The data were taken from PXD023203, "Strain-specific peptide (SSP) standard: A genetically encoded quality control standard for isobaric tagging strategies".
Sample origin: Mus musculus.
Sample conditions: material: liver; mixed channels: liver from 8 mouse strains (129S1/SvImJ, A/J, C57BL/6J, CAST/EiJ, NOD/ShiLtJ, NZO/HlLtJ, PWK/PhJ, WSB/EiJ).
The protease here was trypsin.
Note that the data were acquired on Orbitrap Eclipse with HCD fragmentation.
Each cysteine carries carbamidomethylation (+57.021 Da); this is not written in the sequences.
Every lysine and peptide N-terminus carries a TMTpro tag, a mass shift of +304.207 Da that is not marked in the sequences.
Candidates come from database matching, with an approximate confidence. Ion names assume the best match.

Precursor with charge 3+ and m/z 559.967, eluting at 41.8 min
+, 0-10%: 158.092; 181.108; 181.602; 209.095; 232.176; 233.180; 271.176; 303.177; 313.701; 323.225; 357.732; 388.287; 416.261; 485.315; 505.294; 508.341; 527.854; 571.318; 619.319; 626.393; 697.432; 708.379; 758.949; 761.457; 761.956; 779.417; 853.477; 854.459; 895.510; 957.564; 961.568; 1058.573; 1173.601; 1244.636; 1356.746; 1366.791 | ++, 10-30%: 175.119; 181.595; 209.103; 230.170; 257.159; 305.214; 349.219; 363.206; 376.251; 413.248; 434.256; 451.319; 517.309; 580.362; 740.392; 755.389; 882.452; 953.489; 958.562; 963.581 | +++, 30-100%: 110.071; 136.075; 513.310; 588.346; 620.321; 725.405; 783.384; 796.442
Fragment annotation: y1 at 175.119, y3 at 416.261, y4 at 517.309, y5 at 588.346, y6 at 725.405, y6++ at 363.206, y7 at 796.442, y8 at 895.510, y9 at 1058.573, y10 at 1173.601, y11 at 1244.636, b1 at 434.256, b2 at 505.294, b3 at 620.321, b4 at 783.384, b5 at 882.452, b6 at 953.489, y1-NH3 at 158.092, y2-NH3 at 271.176, y5-NH3 at 571.318, y6-NH3 at 708.379, y7-NH3 at 779.417, a4 at 755.389, a5 at 854.459, internal AH-CO at 181.108, internal AH at 209.103, imm H at 110.071, imm Y at 136.075, cleaved tag at 305.214
Rank 1: EADYVAHATQLR (high, 99%)
Modifications: only the fixed ones | Theoretical neutral mass: 1676.8807 Da | Explained intensity: 66% | Bond coverage: 10 of 11 | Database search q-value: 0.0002 | Protein: Heme-binding protein 1 (Hebp1, Q9R257) | Protein positions: 141-152 | Measured neutral mass: 1676.879 Da | Residues the ladder does not order: Q10-L11